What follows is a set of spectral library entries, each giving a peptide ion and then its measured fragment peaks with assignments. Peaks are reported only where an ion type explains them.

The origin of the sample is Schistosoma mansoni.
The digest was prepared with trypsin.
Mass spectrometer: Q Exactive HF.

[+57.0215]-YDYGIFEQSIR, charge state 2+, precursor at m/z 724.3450
101.071 3 imm. Q
120.081 3 imm. F
136.075 24 imm. Y
158.092 3 y1-NH3
171.113 2 internal GI
175.119 9 y1
183.112 2 internal SI-H2O
193.097 100 a1
201.123 2 internal SI
221.093 2 b1
288.204 4 y2
308.125 16 a2
336.118 44 b2
375.234 2 y3
486.269 4 y4-NH3
499.182 3 b3
503.295 9 y4
556.205 4 b4
632.335 8 y5
779.403 63 y6
892.485 18 y7
949.508 65 y8
1112.574 92 y9
1210.567 3 y10-NH3
1227.598 34 y10
Reliability: fairly high